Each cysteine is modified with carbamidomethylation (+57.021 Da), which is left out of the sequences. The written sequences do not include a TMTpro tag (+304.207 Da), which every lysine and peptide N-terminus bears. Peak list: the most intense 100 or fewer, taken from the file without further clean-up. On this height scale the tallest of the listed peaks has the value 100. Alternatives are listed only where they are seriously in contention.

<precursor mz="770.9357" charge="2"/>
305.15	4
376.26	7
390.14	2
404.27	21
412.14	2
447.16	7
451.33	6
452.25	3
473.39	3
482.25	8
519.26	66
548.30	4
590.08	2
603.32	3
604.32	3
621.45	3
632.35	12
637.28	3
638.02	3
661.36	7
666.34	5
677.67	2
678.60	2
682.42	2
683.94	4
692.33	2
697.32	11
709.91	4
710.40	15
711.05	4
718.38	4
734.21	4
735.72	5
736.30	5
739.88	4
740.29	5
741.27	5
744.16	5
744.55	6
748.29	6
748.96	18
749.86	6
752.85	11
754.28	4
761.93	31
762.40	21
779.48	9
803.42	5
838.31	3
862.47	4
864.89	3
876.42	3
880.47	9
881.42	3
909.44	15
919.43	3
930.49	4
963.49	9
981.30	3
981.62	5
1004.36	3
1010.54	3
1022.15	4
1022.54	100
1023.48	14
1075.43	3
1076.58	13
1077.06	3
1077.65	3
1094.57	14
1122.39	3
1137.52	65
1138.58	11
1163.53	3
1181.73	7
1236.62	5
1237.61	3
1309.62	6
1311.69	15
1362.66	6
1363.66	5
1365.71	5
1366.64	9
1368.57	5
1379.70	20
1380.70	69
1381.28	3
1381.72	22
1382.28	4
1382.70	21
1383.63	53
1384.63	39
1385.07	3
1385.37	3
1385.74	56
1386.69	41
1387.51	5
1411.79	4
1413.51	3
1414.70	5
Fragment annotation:
y4: 447.16
y6 +TI: 661.36
y7 +T: 762.40
y8 +F: 909.44
y9 +L: 1022.54
y10 +D: 1137.52
b1 +V: 404.27
b2 +D: 519.26
b3 +L: 632.35
b4 +F: 779.48
b5 +T: 880.47
b6 +T: 981.62
b7 +I: 1094.57
b8 +S: 1181.73
b9 +Q: 1309.62
b10 +G: 1366.64
b5-H2O: 862.47
b6-H2O: 963.49
b7-H2O: 1076.58
b8-H2O: 1163.53
a1: 376.26
p-H2O++: 761.93
b5 isotope: 881.42
y9 isotope: 1023.48
y10 isotope: 1138.58
Potential peptides:
- VDLFTTISQGR 0.99
Modifications: only the fixed ones
Monoisotopic mass: 1539.8581 Da
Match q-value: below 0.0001
Protein's organism: Streptomyces formicae
Measured neutral mass: 1539.857 Da
Stretches of unproven order: none

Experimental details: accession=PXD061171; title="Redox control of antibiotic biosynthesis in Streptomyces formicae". The specimen is from Streptomyces formicae. Sample details: material: whole-cell biomass; medium: SFM agar; time: 5 days growth. For digestion, trypsin was used. The spectra come from Orbitrap Eclipse, and fragmentation was by CID. Low-resolution MS/MS; allow 0.5 m/z on fragment masses.